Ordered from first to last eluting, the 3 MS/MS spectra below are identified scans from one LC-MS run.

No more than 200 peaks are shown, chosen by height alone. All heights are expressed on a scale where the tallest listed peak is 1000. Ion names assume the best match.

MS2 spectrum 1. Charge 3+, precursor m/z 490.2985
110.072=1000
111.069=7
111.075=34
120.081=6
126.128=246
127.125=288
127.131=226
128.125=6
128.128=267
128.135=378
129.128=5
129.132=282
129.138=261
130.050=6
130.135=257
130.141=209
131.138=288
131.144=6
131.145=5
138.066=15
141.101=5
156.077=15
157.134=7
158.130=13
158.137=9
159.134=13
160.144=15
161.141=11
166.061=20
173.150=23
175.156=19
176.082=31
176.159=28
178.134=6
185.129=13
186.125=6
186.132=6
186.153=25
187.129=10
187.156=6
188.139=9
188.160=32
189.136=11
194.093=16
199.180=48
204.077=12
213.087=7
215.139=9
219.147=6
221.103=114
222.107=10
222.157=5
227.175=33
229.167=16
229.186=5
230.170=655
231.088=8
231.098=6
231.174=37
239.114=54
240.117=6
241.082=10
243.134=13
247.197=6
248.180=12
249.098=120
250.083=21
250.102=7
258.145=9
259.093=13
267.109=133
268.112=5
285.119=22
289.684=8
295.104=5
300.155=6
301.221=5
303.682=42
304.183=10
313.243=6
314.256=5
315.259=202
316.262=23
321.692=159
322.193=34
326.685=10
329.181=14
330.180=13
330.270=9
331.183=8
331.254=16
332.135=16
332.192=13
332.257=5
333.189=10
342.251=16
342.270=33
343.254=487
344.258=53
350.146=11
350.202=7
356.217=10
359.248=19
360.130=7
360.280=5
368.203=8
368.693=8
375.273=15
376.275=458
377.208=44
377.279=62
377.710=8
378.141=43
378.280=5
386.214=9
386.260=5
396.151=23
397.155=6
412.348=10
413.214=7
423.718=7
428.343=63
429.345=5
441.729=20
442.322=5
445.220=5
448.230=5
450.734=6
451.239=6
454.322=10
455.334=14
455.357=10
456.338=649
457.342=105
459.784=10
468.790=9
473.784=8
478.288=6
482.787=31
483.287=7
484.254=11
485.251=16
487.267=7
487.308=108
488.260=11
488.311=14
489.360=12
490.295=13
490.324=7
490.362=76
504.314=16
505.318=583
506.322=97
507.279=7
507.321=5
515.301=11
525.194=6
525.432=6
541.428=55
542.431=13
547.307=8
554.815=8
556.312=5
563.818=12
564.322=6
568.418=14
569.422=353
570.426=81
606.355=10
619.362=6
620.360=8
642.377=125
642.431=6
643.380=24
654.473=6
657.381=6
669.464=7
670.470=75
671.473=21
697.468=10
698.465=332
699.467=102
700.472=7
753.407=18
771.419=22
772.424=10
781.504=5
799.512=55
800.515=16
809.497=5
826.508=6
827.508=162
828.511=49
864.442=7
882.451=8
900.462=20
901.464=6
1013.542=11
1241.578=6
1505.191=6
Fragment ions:
376.275,y1
505.318,y2
642.377,y3
321.692,y3 2+
771.419,y4
386.214,y4 2+
900.462,y5
450.734,y5 2+
1013.542,y6
507.279,y6 2+
563.818,y7 2+
343.254,b1
456.338,b2
569.422,b3
698.465,b4
827.508,b5
482.787,b6 2+
547.307,b7 2+
359.248,y1-NH3
487.308,y2-H2O
753.407,y4-H2O
377.208,y4-H2O 2+
882.451,y5-H2O
441.729,y5-H2O 2+
554.815,y7-H2O 2+
809.497,b5-H2O
473.784,b6-H2O 2+
315.259,a1
428.343,a2
541.428,a3
670.470,a4
799.512,a5
490.295,prec 3+
199.180,internal LL-CO
215.139,internal LE-CO
227.175,internal LL
231.098,internal EE-CO
239.114,internal EH-CO
241.082,internal EE-H2O
243.134,internal LE
249.098,internal EH-H2O
259.093,internal EE
267.109,internal EH
356.217,internal LLE
378.141,internal EEH-H2O
396.151,internal EEH
525.194,internal EEHE
110.072,immonium H
230.170,intact tag
126.128,tag reporter
127.125,tag reporter
127.131,tag reporter
128.125,tag reporter
128.128,tag reporter
128.135,tag reporter
129.128,tag reporter
129.132,tag reporter
129.138,tag reporter
130.135,tag reporter
130.141,tag reporter
131.138,tag reporter
131.144,tag reporter
131.145,tag reporter
111.075,immonium H isotope
231.174,intact tag isotope
240.117,internal EH-CO isotope
250.102,internal EH-H2O isotope
268.112,internal EH isotope
316.262,a1 isotope
322.193,y3 2+ isotope
344.258,b1 isotope
377.279,y1 isotope
377.710,y4-H2O 2+ isotope
378.280,y1 2nd isotope
397.155,internal EEH isotope
429.345,a2 isotope
451.239,y5 2+ isotope
457.342,b2 isotope
483.287,b6 2+ isotope
488.311,y2-H2O isotope
506.322,y2 isotope
507.321,y2 2nd isotope
542.431,a3 isotope
564.322,y7 2+ isotope
570.426,b3 isotope
643.380,y3 isotope
671.473,a4 isotope
699.467,b4 isotope
700.472,b4 2nd isotope
772.424,y4 isotope
800.515,a5 isotope
828.511,b5 isotope
901.464,y5 isotope
Top hit: (tmt)-ILLEEHEK(tmt)
Estimated probability: 99%
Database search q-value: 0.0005

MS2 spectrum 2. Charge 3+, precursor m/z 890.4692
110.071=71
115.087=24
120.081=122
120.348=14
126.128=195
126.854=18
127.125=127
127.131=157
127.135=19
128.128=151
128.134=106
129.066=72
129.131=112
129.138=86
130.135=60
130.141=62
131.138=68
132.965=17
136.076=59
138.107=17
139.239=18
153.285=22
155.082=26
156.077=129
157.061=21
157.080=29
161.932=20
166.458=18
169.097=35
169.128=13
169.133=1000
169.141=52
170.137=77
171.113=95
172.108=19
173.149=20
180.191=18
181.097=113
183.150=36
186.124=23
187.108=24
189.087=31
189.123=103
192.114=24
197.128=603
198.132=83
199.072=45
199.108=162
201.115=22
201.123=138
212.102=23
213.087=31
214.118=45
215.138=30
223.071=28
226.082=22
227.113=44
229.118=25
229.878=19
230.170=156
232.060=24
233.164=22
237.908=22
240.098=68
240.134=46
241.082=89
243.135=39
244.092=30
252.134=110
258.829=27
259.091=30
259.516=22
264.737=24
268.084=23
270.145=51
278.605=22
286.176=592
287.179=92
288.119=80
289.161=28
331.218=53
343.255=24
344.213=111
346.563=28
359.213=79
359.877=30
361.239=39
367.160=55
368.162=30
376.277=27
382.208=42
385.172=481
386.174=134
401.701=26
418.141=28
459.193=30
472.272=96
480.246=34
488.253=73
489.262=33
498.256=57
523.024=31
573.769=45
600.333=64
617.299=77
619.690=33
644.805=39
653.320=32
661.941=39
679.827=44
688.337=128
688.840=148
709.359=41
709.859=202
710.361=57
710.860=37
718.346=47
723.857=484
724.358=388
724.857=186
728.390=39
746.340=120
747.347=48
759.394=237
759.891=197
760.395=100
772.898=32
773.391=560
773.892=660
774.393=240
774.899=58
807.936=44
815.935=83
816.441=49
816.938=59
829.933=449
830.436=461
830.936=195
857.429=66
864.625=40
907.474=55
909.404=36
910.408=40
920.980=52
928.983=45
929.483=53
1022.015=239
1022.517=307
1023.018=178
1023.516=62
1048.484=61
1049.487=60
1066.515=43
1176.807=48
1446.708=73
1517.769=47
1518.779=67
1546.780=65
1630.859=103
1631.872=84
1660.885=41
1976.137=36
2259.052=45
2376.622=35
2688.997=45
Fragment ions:
189.123,y2
286.176,y3
359.213,b1
488.253,b2
617.299,b3
746.340,b4
909.404,b5
688.337,b10 2+
1446.708,b11
723.857,b11 2+
773.391,b12 2+
829.933,b13 2+
928.983,b15 2+
1022.015,b17 2+
171.113,y2-H2O
1048.484,b6-NH3
679.827,b10-NH3 2+
331.218,a1
718.346,a4
214.118,internal AAA
240.134,internal PAA
252.134,internal PTA-H2O
270.145,internal PTA
288.119,internal TAD
382.208,internal PAAAA
385.172,internal PTAD
498.256,internal PTADI
136.076,immonium Y
230.170,intact tag
126.128,tag reporter
127.125,tag reporter
127.131,tag reporter
127.135,tag reporter
128.128,tag reporter
128.134,tag reporter
129.131,tag reporter
129.138,tag reporter
130.135,tag reporter
130.141,tag reporter
131.138,tag reporter
287.179,y3 isotope
386.174,internal PTAD isotope
688.840,b10 2+ isotope
724.358,b11 2+ isotope
724.857,b11 2+ 2nd isotope
747.347,b4 isotope
773.892,b12 2+ isotope
774.393,b12 2+ 2nd isotope
774.899,b12 2+ 3rd isotope
830.436,b13 2+ isotope
830.936,b13 2+ 2nd isotope
910.408,b5 isotope
929.483,b15 2+ isotope
1022.517,b17 2+ isotope
1023.018,b17 2+ 2nd isotope
1023.516,b17 2+ 3rd isotope
1049.487,b6-NH3 isotope
Top hit: (tmt)-EEEEYRPAAAAVLPTADIEVPVA
Estimated probability: 99%
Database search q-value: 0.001

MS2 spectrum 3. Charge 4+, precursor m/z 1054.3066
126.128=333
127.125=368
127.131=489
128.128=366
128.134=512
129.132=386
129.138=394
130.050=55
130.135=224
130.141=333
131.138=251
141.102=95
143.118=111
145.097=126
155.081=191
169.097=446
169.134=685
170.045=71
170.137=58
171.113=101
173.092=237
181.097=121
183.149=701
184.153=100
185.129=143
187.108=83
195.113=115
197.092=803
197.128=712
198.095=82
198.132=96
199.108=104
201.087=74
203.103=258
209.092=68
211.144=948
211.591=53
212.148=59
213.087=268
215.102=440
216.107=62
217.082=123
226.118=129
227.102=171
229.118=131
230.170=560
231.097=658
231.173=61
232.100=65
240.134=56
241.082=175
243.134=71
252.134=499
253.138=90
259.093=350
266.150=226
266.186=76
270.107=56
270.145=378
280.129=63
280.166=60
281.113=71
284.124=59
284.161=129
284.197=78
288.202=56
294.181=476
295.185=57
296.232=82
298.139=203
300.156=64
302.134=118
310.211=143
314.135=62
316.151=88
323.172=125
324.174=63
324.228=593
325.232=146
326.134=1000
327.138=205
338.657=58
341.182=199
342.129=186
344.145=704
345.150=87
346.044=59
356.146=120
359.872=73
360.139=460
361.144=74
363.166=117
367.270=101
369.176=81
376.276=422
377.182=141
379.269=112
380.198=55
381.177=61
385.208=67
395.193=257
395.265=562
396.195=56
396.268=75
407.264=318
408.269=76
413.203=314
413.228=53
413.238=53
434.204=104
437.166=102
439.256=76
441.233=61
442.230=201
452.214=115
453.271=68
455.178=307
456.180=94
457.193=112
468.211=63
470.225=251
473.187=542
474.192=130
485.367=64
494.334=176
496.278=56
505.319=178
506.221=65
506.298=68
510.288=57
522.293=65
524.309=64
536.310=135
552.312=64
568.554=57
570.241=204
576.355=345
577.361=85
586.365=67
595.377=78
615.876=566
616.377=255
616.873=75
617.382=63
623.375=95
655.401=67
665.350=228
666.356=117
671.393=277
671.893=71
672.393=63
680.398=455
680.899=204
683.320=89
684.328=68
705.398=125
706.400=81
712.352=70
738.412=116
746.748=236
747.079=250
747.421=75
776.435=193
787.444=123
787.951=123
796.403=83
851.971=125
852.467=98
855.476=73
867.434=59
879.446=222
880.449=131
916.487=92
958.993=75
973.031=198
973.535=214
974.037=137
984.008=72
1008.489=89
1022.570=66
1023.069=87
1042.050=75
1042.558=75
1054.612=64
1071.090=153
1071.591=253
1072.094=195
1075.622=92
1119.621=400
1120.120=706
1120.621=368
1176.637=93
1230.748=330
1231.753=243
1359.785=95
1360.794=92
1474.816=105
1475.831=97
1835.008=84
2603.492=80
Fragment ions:
376.276,y1
505.319,y2
576.355,y3
705.398,y4
776.435,y5
1230.748,y7
615.876,y7 2+
1359.785,y8
680.398,y8 2+
1474.816,y9
787.444,y10 2+
851.971,y11 2+
916.487,y12 2+
973.031,y13 2+
1022.570,y14 2+
1071.090,y15 2+
1119.621,y16 2+
746.748,y16 3+
215.102,b2
344.145,b3
473.187,b4
570.241,b5
683.320,b6
796.403,b7
280.166,y3-NH3 2+
671.393,y8-H2O 2+
197.092,b2-H2O
326.134,b3-H2O
455.178,b4-H2O
187.108,a2
316.151,a3
252.134,internal PAT-H2O
266.150,internal PVS-H2O
270.145,internal PAT
280.129,internal EPA-H2O
284.124,internal TAE-H2O
284.161,internal PVS
284.197,internal IAV
294.181,internal PPV
298.139,internal EPA
300.156,internal AVE
302.134,internal TAE
310.211,internal PVL
314.135,internal SEP
324.228,internal PII
341.182,internal PATA
342.129,internal DEP
356.146,internal EEP
360.139,internal TEE
395.193,internal AEPP
395.265,internal PIIA
407.264,internal PPVL
413.203,internal EPVS
413.238,internal IAVE
439.256,internal PVLE
453.271,internal EPII
457.193,internal TEEP
470.225,internal PATAE
494.334,internal PIIAV
536.310,internal PPVLE
623.375,internal PIIAVE
655.401,internal EPK(tmt)A
665.350,internal PPVLEE
855.476,internal PK(tmt)AEAE
230.170,intact tag
126.128,tag reporter
127.125,tag reporter
127.131,tag reporter
128.128,tag reporter
128.134,tag reporter
129.132,tag reporter
129.138,tag reporter
130.135,tag reporter
130.141,tag reporter
131.138,tag reporter
198.095,b2-H2O isotope
216.107,b2 isotope
231.173,intact tag isotope
253.138,internal PAT-H2O isotope
295.185,internal PPV isotope
325.232,internal PII isotope
327.138,b3-H2O isotope
345.150,b3 isotope
361.144,internal TEE isotope
396.195,internal AEPP isotope
396.268,internal PIIA isotope
408.269,internal PPVL isotope
456.180,b4-H2O isotope
474.192,b4 isotope
577.361,y3 isotope
616.377,y7 2+ isotope
616.873,y7 2+ 2nd isotope
666.356,internal PPVLEE isotope
671.893,y8-H2O 2+ isotope
672.393,y8-H2O 2+ 2nd isotope
680.899,y8 2+ isotope
684.328,b6 isotope
706.400,y4 isotope
747.079,y16 3+ isotope
747.421,y16 3+ 2nd isotope
787.951,y10 2+ isotope
852.467,y11 2+ isotope
973.535,y13 2+ isotope
974.037,y13 2+ 2nd isotope
1023.069,y14 2+ isotope
1071.591,y15 2+ isotope
1072.094,y15 2+ 2nd isotope
1120.120,y16 2+ isotope
1120.621,y16 2+ 2nd isotope
1231.753,y7 isotope
1360.794,y8 isotope
1475.831,y9 isotope
Top hit: (ac)-ATEEPIIAVEPVSEPATAEPPVLEEVDEPK(tmt)AEAEK(tmt)
Estimated probability: 99%
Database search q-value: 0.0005

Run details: The sample was taken from Lathyrus oleraceus subsp. oleraceus. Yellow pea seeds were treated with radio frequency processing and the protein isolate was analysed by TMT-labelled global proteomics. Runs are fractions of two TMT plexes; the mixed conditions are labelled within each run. The sample: material: seed protein isolate. Proteolysis: trypsin. Tandem mass spectra were obtained on Q Exactive by means of HCD fragmentation.